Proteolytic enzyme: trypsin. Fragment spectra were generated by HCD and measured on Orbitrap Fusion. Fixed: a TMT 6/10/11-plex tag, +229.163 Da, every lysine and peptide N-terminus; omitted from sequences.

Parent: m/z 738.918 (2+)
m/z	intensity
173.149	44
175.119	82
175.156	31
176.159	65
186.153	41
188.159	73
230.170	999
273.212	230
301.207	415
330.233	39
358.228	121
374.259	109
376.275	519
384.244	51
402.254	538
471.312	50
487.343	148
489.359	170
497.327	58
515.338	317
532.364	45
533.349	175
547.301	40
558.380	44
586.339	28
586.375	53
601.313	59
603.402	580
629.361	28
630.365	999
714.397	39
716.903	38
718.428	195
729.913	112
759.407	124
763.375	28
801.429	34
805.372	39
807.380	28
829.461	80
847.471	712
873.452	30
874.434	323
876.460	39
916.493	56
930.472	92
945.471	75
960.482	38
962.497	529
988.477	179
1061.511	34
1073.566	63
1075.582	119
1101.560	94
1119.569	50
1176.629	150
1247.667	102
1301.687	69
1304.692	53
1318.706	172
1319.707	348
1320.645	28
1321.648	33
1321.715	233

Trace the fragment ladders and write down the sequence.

Precursor: m/z 738.918; charge: 2+; neutral mass: 1475.821 Da.

In the y series, reading runs from the C-terminus and begins at water plus a proton (19.018):
y1 376.275: +357.257 = K(+229.16)
y2 489.359: +113.084 = L/I
y3 603.402: +114.043 = N
y4 718.428: +115.026 = D
y5 847.471: +129.043 = E
y6 962.497: +115.026 = D
y7 1075.582: +113.085 = L/I
y8 1176.629: +101.047 = T
Going from the last y ion to the whole peptide (MH+): 300.20 = A with the terminal +229.16

b series, reading in from the N-terminus, initial value a proton (1.007):
b1 301.207: +300.200 = A with the terminal +229.16
b2 402.254: +101.047 = T
b3 515.338: +113.084 = L/I
b4 630.365: +115.027 = D
b5 759.407: +129.042 = E
b6 874.434: +115.027 = D
b7 988.477: +114.043 = N
b8 1101.560: +113.083 = L/I
(MH+ - H2O) less the final b ion: 357.26 = K(+229.16)

Calculated mass 1475.824 Da; matched peptide ATLDEDNLK. Caveat: nothing in these steps tells L from I.

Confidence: 99%
Matched peaks: cleaved tag 230.170 | a1 273.212 | b1 301.207 | a2 374.259 | y1 376.275 | b2-H2O 384.244 | b2 402.254 | a3 487.343 | y2 489.359 | b3-H2O 497.327 | b3 515.338 | y3-NH3 586.375 | y3 603.402 | b4 630.365 | y4 718.428 | parent-H2O(2+) 729.913 | b5 759.407 | y5-H2O 829.461 | y5 847.471 | b6 874.434 | y6-NH3 945.471 | a7 960.482 | y6 962.497 | b7 988.477 | a8 1073.566 | y7 1075.582 | b8 1101.560 | y8 1176.629
Probably co-isolated: QNELSEMQIR (2+), giving y1 175.119 | y4 547.301 | b3 601.313 | b4 714.397 | y6 763.375 | b5 801.429 | y7 876.460 | b6 930.472 | b7 1061.511